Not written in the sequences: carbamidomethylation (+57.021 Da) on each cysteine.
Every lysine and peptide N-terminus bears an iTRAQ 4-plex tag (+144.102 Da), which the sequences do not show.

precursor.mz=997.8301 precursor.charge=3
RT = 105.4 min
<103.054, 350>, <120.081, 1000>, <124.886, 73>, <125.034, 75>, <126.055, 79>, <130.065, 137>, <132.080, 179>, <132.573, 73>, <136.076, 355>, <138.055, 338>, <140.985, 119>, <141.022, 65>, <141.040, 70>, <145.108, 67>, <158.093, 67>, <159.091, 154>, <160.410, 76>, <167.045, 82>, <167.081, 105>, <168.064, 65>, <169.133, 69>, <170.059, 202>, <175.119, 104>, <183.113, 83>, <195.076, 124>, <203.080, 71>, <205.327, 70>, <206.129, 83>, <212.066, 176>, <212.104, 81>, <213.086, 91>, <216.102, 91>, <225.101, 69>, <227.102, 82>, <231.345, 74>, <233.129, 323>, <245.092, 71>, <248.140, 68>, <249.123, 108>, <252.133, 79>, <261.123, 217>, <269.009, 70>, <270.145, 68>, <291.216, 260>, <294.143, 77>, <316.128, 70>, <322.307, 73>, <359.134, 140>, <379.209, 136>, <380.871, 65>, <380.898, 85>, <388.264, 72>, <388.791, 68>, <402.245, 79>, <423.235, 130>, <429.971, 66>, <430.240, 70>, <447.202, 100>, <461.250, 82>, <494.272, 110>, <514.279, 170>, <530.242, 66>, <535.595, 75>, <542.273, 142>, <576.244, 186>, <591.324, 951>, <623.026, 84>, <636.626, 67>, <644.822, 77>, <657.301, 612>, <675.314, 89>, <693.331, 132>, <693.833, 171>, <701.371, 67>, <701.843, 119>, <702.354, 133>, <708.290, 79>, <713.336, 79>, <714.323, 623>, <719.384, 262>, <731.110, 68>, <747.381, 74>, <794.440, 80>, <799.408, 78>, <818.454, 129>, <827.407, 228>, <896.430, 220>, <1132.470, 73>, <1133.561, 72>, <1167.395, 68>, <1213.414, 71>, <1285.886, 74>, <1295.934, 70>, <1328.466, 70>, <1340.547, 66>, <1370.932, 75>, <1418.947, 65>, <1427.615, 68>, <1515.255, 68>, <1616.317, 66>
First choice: AYYN[Deamidated]GISLFNNPVPYWEVQPATFR [99%]
Modified residues: deamidation on N4
Elemental formula: C140[13C]3H199N32[15N]O38
Error: -1.3 ppm
Share of listed intensity explained: 52%
Cleavages seen: 11 of 23
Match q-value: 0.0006
Protein match: Biglycan (BGN, P21810)
Organism: Homo sapiens
Precursor neutral mass: 2990.468 Da
Order not fixed by the main ion series: A1-Y2, S7-E17, T22-F23
Annotated peaks: 120.081 imm F | 136.076 imm Y | 145.108 whole tag | 158.093 y1-NH3+ | 159.091 imm W | 175.119 y1+ | 212.104 int. NP | 233.129 int. PY-CO | 249.123 int. TF | 252.133 int. PAT-H2O | 261.123 int. PY | 270.145 int. PAT | 316.128 int. WE | 379.209 b2+ | 423.235 y3+ | 447.202 int. PYW | 494.272 y4+ | 514.279 a3+ | 542.273 b3+ | 576.244 int. PYWE | 591.324 y5+ | 657.301 b4+ | 675.314 int. PYWEV | 701.371 y6-H2O+ | 702.354 y6-NH3+ | 714.323 b5+ | 719.384 y6+ | 799.408 a6+ | 818.454 y7+ | 827.407 b6+ | 896.430 b7-H2O+

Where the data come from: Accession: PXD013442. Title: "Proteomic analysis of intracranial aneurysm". The sample was prepared from Homo sapiens. Sample details: material: brain vessel tissue; groups in itraq mix: control and three intracranial aneurysm subgroups (pooled). Protease for the digest: trypsin. Fragmentation was carried out by HCD, with LTQ Orbitrap as the instrument.